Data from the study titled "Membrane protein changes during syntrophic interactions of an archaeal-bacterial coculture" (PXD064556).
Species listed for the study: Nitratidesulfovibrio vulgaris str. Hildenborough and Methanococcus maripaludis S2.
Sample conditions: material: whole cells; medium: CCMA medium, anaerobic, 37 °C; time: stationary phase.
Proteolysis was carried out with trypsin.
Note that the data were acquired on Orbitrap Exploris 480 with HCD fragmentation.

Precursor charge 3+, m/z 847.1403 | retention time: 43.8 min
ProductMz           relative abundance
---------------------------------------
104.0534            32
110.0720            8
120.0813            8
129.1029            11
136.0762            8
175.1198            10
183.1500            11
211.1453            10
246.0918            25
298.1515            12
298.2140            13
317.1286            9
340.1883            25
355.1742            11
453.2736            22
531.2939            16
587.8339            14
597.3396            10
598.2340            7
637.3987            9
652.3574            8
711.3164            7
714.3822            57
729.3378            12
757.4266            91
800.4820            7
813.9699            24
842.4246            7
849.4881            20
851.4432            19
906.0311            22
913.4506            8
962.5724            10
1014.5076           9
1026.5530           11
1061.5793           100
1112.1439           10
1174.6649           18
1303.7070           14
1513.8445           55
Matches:
  GGMAGGGQLLALPIELPLHPAELER, probability 90%
Modifications: none
Backbone bonds with an ion: 13 of 24
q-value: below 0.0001
Observed mass: 2538.399 Da
Explained peaks:
  1061.5793 y9
  757.4266 y13^2+
  714.3822 y6
  1513.8445 y13
  104.0534 Imm-M
  340.1883 internal PIE
  246.0918 b3
  813.9699 y14^2+
  453.2736 internal LPIE
  906.0311 y16^2+
  849.4881 y15^2+
  851.4432 y7
  1174.6649 y10
  531.2939 y9^2+
  1303.7070 y11
  587.8339 y10^2+
  298.2140 internal LLA
  729.3378 b9
  183.1500 internal LP-28
  1026.5530 b12
  962.5724 y17^2+
  211.1453 internal LP
  175.1198 y1
  1112.1439 y21^2+
  317.1286 b4
  110.0720 Imm-H
  652.3574 y11^2+
  842.4246 b10